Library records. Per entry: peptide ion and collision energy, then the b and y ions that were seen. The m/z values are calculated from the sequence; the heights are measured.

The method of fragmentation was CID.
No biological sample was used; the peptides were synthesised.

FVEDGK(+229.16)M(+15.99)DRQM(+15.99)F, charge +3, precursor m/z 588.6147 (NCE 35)
247.144(8) (b2),
313.122(2) (y2),
376.187(3) (b3),
430.175(1) (y6 2+),
441.180(4) (y3),
453.250(2) (b6 2+),
491.214(6) (b4),
526.768(5) (b7 2+),
548.235(5) (b5),
597.281(4) (y4),
608.804(2) (y7 2+),
637.315(20) (y8 2+),
662.332(3) (b9 2+),
694.829(32) (y9 2+),
712.308(2) (y5),
726.361(10) (b10 2+),
759.350(100) (y10 2+),
799.879(8) (b11 2+),
808.884(3) (y11 2+),
859.344(3) (y6)

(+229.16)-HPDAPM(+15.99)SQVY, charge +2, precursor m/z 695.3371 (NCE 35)
367.229(8) (b1),
374.203(1) (b5 2+),
447.721(8) (b6 2+),
491.237(4) (b7 2+),
555.266(58) (b8 2+),
579.309(9) (b3),
604.800(100) (b9 2+),
650.346(18) (b4),
740.328(8) (y6),
811.365(4) (y7),
894.434(5) (b6),
981.466(2) (b7),
1023.445(7) (y9),
1109.525(2) (b8)

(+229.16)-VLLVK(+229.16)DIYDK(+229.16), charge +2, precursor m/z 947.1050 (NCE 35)
329.239(11) (b1),
376.276(100) (y1),
441.742(1) (y5 2+),
442.323(19) (b2),
491.303(7) (y2),
506.370(2) (b5 2+),
555.407(21) (b3),
563.884(16) (b6 2+),
620.426(7) (b7 2+),
654.475(25) (b4),
669.905(6) (y7 2+),
701.957(3) (b8 2+),
726.447(6) (y8 2+),
759.471(35) (b9 2+),
767.450(46) (y4),
782.989(14) (y9 2+),
882.477(23) (y5),
1011.733(15) (b5),
1126.760(60) (b6),
1239.735(31) (y6),
1338.803(14) (y7),
1402.907(7) (b8),
1451.887(10) (y8),
1517.934(55) (b9),
1564.971(10) (y9)

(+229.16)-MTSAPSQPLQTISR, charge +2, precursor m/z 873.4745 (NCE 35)
361.211(15) (b1),
375.235(2) (y3),
462.258(12) (b2),
476.283(5) (y4),
549.290(31) (b3),
604.341(3) (y5),
620.328(57) (b4),
717.425(3) (y6),
804.412(5) (b6),
814.478(32) (y7),
932.471(36) (b7),
942.537(5) (y8),
1029.569(5) (y9),
1126.621(100) (y10),
1142.608(6) (b9),
1197.659(21) (y11),
1270.666(5) (b10),
1284.691(23) (y12),
1371.714(4) (b11),
1385.738(32) (y13),
1484.798(3) (b12),
1571.830(5) (b13)

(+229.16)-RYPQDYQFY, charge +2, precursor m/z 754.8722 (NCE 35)
329.150(7) (y2),
386.271(6) (b1),
387.727(5) (b4 2+),
445.240(100) (b5 2+),
526.772(9) (b6 2+),
549.335(4) (b2),
590.801(47) (b7 2+),
620.271(5) (y4),
646.387(3) (b3),
664.335(57) (b8 2+),
774.446(4) (b4),
889.473(44) (b5),
960.410(5) (y7),
1052.536(6) (b6),
1123.473(3) (y8),
1180.595(11) (b7)

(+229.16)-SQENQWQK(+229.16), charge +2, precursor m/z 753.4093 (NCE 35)
317.202(24) (b1),
376.276(100) (y1),
445.261(26) (b2),
504.334(53) (y2),
531.282(3) (y6 2+),
574.303(80) (b3),
595.312(5) (y7 2+),
688.346(48) (b4),
690.414(80) (y3),
816.405(64) (b5),
818.472(31) (y4),
932.515(81) (y5),
1002.484(54) (b6),
1061.558(28) (y6),
1130.543(56) (b7),
1189.616(27) (y7)